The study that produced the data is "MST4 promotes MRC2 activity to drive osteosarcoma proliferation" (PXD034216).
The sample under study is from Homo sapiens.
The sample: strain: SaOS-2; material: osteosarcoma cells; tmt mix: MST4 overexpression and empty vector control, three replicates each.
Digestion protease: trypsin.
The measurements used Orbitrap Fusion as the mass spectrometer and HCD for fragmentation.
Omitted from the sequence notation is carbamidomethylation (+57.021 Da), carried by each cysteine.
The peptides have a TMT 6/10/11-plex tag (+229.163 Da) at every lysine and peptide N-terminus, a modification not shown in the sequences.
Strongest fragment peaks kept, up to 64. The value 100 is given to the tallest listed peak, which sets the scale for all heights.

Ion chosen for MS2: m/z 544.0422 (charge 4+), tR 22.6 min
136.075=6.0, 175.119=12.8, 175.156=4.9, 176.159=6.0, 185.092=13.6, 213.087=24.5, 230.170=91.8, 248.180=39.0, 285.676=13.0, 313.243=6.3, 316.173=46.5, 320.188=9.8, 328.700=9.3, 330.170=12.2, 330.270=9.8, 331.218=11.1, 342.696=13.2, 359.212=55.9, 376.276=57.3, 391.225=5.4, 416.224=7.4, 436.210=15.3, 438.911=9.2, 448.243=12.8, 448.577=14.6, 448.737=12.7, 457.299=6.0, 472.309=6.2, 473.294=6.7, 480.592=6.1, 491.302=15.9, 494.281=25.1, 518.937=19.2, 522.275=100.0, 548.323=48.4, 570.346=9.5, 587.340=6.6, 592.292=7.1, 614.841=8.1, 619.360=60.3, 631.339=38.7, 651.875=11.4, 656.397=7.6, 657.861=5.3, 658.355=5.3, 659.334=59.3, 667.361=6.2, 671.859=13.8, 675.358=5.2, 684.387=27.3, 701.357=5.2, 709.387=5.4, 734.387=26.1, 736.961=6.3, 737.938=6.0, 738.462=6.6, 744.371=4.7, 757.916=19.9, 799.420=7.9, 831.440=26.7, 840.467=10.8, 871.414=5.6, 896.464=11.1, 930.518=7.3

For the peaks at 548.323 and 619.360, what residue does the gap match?
Gap 71.037: alanine (A), residue mass 71.037.

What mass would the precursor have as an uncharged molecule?
2172.140 Da. Working: subtract the proton mass 1.00728 from the m/z, then multiply by 4.

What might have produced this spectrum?
EYHPDKNPN[Deamidated]AGDK
Confidence in the match: very strong, 99%

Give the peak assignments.
136.075  imm. Y
185.092  int. PD-CO
213.087  int. PD
230.170  tag ion
330.170  b3 2+
331.218  a1
359.212  b1
376.276  y1
416.224  y6 2+
436.210  b5 2+
448.243  b7 3+
448.577  b7 3+ isotope
472.309  int. KN
473.294  y2-H2O
480.592  b8 3+
491.302  y2
494.281  a2
518.937  b9 3+
522.275  b2
548.323  y3
570.346  int. PDK
614.841  b6 2+
619.360  y4
631.339  a3
651.875  y8 2+
659.334  b3
671.859  b7 2+
684.387  int. PDKN
709.387  y9 2+
734.387  y5
757.916  y10 2+
831.440  y6
871.414  b5
896.464  int. PDKNPN[Deamidated]